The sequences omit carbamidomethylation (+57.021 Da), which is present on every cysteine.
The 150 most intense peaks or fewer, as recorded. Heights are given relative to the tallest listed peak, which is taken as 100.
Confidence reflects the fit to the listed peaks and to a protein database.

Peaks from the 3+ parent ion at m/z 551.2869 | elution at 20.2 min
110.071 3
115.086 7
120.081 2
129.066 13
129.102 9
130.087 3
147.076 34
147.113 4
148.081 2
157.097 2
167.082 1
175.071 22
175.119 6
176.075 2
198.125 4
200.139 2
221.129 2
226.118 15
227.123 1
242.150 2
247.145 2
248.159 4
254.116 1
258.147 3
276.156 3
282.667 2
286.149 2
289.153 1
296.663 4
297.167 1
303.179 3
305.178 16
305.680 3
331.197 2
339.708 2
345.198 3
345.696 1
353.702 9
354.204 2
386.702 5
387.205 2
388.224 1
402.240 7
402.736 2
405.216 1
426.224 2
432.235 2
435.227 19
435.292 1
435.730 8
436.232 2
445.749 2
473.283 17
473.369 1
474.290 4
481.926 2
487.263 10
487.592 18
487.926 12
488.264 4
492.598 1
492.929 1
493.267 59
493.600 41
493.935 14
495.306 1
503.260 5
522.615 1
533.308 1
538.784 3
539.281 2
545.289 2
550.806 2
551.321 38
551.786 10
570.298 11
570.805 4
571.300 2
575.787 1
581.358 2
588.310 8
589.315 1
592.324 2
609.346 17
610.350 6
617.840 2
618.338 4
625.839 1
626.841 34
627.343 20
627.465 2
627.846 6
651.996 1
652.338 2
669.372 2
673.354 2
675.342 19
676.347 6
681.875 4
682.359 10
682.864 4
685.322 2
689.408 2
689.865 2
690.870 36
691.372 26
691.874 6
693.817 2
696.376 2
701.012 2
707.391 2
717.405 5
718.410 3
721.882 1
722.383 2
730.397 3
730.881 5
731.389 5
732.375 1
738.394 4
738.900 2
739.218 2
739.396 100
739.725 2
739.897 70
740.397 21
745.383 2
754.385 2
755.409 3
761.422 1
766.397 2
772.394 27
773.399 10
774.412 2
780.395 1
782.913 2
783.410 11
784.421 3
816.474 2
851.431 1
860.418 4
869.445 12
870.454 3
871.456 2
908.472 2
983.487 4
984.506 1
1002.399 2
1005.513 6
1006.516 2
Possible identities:
1. SSPQIRNPPSDAVQR - 99%
PTMs: none; Chemical formula: C68H114N24O24; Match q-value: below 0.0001; Residues the ladder does not order: A12-V13
Identified fragments:
a2	147.076
a2 13C	148.081
b2	175.071
y1	175.119
b2 13C	176.075
int. PQ-CO	198.125
int. PQ	226.118
int. PQ 13C	227.123
int. QI	242.150
b3-H2O	254.116
y2-NH3	286.149
y2	303.179
y7^2	386.702
y7^2 13C	387.205
y8-H2O^2	426.224
y8^2	435.227
y8^2 13C	435.730
y8^2 13C2	436.232
y4	473.283
y4 13C	474.290
y13^3	493.267
y13^3 13C	493.600
y13^3 13C2	493.935
int. PQIR	495.306
precursor-H2O^3	545.289
y10^2	570.298
y5	588.310
y5 13C	589.315
int. PQIRN	609.346
int. PQIRN 13C	610.350
y11-H2O^2	617.840
y11^2	626.841
y11^2 13C	627.343
y11^2 13C2	627.846
b6-NH3	652.338
b6	669.372
y6	675.342
y6 13C	676.347
y12-NH3^2	682.359
y12-NH3^2 13C	682.864
y12^2	690.870
y12^2 13C	691.372
y12^2 13C2	691.874
y13-H2O^2	730.397
y13-NH3^2	730.881
y13^2	739.396
y13^2 13C	739.897
y13^2 13C2	740.397
y7-H2O	754.385
y7	772.394
y7 13C	773.399
y14^2	782.913
b7	783.410
y8-H2O	851.431
y8	869.445
y8 13C	870.454
y8 13C2	871.456
y9	983.487

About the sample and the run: The study's record names Homo sapiens and Mus musculus. Experimental condition: strain: C57BL/6; material: cerebellum; genotype: wild type; extract: whole tissue lysate (8 M urea); method: Orbitrap Exploris 480. The digesting enzyme was trypsin. Note that fragmentation was by HCD.